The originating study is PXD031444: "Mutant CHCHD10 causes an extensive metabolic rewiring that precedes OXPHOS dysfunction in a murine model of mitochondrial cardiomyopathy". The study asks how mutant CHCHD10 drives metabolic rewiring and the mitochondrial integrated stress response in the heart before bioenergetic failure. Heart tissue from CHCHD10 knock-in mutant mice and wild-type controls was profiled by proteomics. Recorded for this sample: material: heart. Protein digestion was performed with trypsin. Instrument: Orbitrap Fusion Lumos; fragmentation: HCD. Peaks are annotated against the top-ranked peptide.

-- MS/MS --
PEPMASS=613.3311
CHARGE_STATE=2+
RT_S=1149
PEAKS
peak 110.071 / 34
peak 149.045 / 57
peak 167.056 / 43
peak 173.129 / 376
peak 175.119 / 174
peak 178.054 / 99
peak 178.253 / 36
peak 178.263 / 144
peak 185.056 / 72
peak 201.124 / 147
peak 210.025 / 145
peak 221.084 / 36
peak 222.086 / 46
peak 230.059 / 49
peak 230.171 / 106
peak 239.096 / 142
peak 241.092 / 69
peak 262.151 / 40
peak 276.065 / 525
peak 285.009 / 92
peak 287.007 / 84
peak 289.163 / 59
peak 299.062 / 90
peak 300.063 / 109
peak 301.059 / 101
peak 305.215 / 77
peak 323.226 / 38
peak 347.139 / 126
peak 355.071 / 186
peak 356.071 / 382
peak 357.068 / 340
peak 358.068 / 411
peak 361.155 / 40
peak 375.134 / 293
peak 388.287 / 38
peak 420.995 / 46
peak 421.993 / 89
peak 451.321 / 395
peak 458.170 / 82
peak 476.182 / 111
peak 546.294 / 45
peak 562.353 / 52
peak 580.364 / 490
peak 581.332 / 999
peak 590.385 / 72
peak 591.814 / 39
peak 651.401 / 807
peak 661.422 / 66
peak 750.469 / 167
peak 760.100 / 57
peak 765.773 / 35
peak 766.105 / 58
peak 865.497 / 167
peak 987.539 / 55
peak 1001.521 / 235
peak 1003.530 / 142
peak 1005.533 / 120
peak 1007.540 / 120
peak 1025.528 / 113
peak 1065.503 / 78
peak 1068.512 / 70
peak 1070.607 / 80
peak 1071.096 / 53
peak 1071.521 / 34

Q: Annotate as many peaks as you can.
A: y(1) +K(tmtpro) 451.32, y(2) +E 580.36, y(3) +A 651.40, y(4) +V 750.47, y(5) +D 865.50, y(6) +C(cam) 1025.53, b(2) +TV 201.12, b(3) +C(cam) 361.16, b(4) +D 476.18, y(2)-H2O 562.35, b(4)-H2O 458.17, a(2) 173.13, internal-VC(cam)D 375.13, intact tag 305.22

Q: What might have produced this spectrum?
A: TVC(cam)DVAEK(tmtpro) (highly likely)

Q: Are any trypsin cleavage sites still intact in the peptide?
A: Missed sites: 0.

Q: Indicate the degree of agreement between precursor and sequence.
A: Compared with the calculated m/z (613.3245), the error amounts to +10.7 ppm.